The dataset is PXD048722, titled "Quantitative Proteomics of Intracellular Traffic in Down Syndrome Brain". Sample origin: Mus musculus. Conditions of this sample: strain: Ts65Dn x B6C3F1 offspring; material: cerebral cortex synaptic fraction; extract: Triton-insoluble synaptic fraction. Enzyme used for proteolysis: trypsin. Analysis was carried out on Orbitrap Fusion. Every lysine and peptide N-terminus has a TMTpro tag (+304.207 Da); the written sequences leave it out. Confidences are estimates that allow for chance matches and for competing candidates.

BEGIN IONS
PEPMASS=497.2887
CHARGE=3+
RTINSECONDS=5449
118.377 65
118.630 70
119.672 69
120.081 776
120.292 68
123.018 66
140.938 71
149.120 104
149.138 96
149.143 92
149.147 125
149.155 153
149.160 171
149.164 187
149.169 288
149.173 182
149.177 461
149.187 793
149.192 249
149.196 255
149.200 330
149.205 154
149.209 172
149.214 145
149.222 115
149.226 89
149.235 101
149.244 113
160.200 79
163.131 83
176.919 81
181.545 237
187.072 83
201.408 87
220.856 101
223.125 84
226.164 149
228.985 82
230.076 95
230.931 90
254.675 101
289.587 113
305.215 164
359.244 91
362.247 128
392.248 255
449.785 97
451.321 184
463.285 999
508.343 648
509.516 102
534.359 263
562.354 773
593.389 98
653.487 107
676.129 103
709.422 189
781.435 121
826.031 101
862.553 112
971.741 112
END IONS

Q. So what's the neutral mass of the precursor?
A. Mass (neutral) 1488.844 Da, computed as (m/z − 1.00728) × 3.

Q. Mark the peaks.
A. 451.321 y1, 226.164 y1^2+, 508.343 y2, 254.675 y2^2+, 781.435 y5, 392.248 b1, 463.285 b2, 562.354 b3, 709.422 b4, 534.359 a3, 120.081 imm(F), 305.215 whole tag

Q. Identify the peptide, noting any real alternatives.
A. SAVFSGEGK [high]

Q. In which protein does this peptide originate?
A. Pleckstrin homology domain-containing family A member 6 (Plekha6, Q7TQG1), residues 933 to 941.

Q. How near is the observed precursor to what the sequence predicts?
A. The computed m/z is 497.2884; the error is therefore +0.6 ppm.

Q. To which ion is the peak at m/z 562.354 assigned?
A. You are looking at b3 at m/z 562.354, which corresponds to the first 3 residues (SAV), charge 1+.

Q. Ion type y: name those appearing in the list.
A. y1, y2 and y5.